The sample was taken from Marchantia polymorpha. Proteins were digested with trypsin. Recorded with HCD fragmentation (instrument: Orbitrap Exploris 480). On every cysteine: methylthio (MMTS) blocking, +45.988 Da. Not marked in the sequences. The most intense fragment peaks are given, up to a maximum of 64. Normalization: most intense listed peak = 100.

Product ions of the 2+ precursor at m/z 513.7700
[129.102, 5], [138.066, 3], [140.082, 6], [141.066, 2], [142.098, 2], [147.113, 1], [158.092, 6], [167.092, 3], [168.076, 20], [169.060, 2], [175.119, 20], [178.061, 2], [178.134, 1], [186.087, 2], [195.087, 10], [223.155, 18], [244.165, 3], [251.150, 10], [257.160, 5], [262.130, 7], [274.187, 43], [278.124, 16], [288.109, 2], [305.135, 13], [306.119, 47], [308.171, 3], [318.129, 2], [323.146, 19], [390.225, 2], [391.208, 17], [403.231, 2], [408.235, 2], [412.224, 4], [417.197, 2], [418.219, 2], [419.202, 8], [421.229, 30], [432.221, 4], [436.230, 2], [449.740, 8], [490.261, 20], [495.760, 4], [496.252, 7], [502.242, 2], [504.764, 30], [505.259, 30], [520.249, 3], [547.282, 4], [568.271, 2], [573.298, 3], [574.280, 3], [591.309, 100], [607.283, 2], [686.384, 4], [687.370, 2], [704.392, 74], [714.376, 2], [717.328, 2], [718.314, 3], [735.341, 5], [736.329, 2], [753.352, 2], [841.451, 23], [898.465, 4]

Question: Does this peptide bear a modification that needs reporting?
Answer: No modifications to list.

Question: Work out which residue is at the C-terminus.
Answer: R = arginine.

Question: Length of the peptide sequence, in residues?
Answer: Length: 9 residues.

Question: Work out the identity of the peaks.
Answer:
- 175.119: y1
- 274.187: y2
- 403.231: y3
- 490.261: y4
- 591.309: y5
- 704.392: y6
- 841.451: y7
- 421.229: y7 2+
- 898.465: y8
- 449.740: y8 2+
- 186.087: b2
- 323.146: b3
- 436.230: b4
- 753.352: b7
- 257.160: y2-NH3
- 573.298: y5-H2O
- 574.280: y5-NH3
- 686.384: y6-H2O
- 687.370: y6-NH3
- 412.224: y7-H2O 2+
- 168.076: b2-H2O
- 169.060: b2-NH3
- 305.135: b3-H2O
- 306.119: b3-NH3
- 418.219: b4-H2O
- 419.202: b4-NH3
- 520.249: b5-NH3
- 607.283: b6-NH3
- 735.341: b7-H2O
- 736.329: b7-NH3
- 158.092: a2
- 408.235: a4
- 504.764: precursor-H2O 2+
- 505.259: precursor-NH3 2+
- 167.092: int GH-CO
- 195.087: int GH
- 223.155: int HI-CO
- 251.150: int HI
- 308.171: int GHI
- 318.129: int TSE
- 417.197: int TSEV

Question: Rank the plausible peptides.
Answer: QGHITSEVR (confident, 99%)

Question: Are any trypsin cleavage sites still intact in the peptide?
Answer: None were missed.

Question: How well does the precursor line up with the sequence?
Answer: The computed m/z is 513.7700; the error is therefore 0.0 ppm.

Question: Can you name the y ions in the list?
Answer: y1, y2, y3, y4, y5, y6, y7 and y8.